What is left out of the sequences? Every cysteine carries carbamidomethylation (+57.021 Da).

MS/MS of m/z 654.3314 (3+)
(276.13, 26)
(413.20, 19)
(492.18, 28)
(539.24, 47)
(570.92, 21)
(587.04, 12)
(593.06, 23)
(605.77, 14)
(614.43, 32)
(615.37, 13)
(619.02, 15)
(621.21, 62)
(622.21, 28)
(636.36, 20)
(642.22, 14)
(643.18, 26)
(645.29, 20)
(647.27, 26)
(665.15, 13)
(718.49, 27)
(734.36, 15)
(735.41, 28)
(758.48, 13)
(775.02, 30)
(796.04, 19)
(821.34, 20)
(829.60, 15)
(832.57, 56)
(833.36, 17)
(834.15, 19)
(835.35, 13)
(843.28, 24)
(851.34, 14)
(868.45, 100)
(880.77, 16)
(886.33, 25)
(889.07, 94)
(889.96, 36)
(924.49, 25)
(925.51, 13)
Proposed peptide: IAIDLNDKEQSLETDTR
Estimated confidence: 0.99
Elemental formula: C81H137N23O33
Monoisotopic mass: 1959.9749 Da
Mass error: -1.3 ppm
Explained intensity: 52%
Bonds covered: 10 of 16
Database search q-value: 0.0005
Peak identities:
y2 276.13
b4 413.20
y4 492.18
b10²⁺ 570.92
y15³⁺ 593.06
b11²⁺ 614.43
y5 621.21
y5 M+1 622.21
y12²⁺ 718.49
y6 734.36
b13²⁺ 735.41
y13²⁺ 775.02
y7 821.34
y14²⁺ 832.57
b15²⁺ 843.28
y15²⁺ 889.07
y16²⁺ 924.49

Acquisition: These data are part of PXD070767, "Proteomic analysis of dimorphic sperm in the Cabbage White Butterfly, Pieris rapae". The sample originates from Pieris rapae rapae. Conditions of this sample: health: wild-caught adult male. The enzyme used for digestion was trypsin. Measured on Orbitrap Fusion Lumos (CID). Fragment masses are of low resolution, good to about 0.5 m/z.